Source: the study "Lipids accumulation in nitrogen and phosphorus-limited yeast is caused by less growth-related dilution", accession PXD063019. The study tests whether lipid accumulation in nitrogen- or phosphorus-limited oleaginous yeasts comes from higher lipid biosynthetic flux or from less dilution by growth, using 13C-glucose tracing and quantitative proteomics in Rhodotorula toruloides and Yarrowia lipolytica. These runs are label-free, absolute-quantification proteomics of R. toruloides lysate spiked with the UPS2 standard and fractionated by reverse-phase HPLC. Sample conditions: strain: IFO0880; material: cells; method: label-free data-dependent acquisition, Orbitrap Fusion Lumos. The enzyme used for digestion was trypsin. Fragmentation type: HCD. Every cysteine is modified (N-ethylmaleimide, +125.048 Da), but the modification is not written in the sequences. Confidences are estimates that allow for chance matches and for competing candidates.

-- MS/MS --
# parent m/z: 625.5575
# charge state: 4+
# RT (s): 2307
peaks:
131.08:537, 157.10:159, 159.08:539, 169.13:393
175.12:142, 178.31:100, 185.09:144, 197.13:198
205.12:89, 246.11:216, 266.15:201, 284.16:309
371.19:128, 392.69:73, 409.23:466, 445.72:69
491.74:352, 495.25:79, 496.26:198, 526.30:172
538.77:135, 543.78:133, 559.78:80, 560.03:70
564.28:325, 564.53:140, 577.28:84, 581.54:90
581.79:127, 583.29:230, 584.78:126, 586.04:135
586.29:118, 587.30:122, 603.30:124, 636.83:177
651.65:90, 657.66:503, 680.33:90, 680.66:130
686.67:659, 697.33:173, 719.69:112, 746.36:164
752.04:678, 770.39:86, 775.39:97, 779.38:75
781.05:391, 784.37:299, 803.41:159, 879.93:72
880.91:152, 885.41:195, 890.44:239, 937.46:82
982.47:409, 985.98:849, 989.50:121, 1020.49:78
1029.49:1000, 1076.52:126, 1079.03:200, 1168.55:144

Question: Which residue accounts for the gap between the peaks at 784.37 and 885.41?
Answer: Between the peaks lies a gap of 101.04, matching threonine (T), for which the residue mass is 101.05.

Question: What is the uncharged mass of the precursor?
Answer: Using (m/z − 1.00728) × 4, the mass is 2498.201 Da.

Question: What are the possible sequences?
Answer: SASPVSPLSRPHDWPTSNSSPHR
ID confidence: very strong
Competing matches: none close

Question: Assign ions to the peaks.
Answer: 131.08 a2; 157.10 SP-28 internal; 159.08 b2; 169.13 PV-28 internal; 175.12 y1; 185.09 SP internal; 197.13 PV internal; 205.12 y3^2; 246.11 b3; 266.15 SPV-18 internal; 284.16 SPV internal; 371.19 SPVS internal; 392.69 y7^2; 409.23 y3; 491.74 y9^2; 496.26 y4; 564.28 y20^4; 564.53 y20^4 M+1; 583.29 y5; 584.78 y10^2; 586.04 y21^4; 586.29 y21^4 M+1; 657.66 y17^3; 686.67 y18^3; 697.33 y6; 719.69 y19^3; 752.04 y20^3; 781.05 y21^3; 784.37 y7; 880.91 y15^2; 885.41 y8; 937.46 y16^2; 982.47 y9; 985.98 y17^2; 1020.49 y18-18^2; 1029.49 y18^2; 1079.03 y19^2; 1168.55 y10